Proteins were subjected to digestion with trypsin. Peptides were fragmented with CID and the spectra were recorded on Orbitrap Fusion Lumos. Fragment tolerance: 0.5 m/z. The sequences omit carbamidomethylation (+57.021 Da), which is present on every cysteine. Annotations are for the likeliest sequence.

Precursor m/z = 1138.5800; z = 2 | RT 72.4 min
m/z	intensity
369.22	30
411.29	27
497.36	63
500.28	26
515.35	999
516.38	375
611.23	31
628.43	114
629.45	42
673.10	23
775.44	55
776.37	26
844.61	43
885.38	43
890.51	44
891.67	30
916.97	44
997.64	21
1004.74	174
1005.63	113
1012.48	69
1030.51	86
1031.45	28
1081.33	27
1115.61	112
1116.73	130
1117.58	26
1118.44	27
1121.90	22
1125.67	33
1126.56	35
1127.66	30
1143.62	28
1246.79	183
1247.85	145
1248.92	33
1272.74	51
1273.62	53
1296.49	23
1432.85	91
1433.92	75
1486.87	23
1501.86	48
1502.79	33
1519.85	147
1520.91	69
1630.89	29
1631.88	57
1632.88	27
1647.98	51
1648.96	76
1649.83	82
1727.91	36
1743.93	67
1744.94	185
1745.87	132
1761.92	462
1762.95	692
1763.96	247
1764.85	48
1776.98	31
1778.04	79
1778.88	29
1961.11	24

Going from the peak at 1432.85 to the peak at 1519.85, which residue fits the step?
They sit 87.00 apart, and that matches serine (S) (residue mass 87.03).

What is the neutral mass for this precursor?
Using (m/z − 1.00728) × 2, the mass is 2275.145 Da.

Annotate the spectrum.
497.36 [y5-H2O]; 500.28 [b5]; 515.35 [y5]; 516.38 [y5 13C]; 611.23 [b6-H2O]; 628.43 [y6]; 775.44 [y7]; 776.37 [y7 13C]; 844.61 [b8]; 890.51 [y8]; 891.67 [y8 13C]; 1004.74 [y9]; 1005.63 [y9 13C]; 1012.48 [b9-H2O]; 1030.51 [b9]; 1031.45 [b9 13C]; 1115.61 [y10-H2O or a10]; 1116.73 [y10-NH3]; 1117.58 [y10-NH3 13C]; 1125.67 [b10-H2O]; 1126.56 [b10-NH3]; 1127.66 [b10-NH3 13C]; 1143.62 [b10]; 1246.79 [y11]; 1247.85 [y11 13C]; 1272.74 [b11]; 1432.85 [y12]; 1433.92 [y12 13C]; 1519.85 [y13]; 1520.91 [y13 13C]; 1631.88 [b14-NH3]; 1632.88 [b14-NH3 13C]; 1647.98 [y14]; 1648.96 [b14]; 1649.83 [b14 13C]; 1743.93 [b15-H2O]; 1744.94 [b15-NH3]; 1745.87 [b15-NH3 13C]; 1761.92 [b15]; 1776.98 [y15]

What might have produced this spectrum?
ASELVEQSWIENDFIPTVAK, 99%

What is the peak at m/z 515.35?
The peak at m/z 515.35 is y5: the last 5 residues (PTVAK), charge 1+.

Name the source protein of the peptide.
Malate dehydrogenase (H641_08667, U1GAN0), residues 216 to 235; number of other genes with the same peptide: 1.

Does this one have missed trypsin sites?
Zero.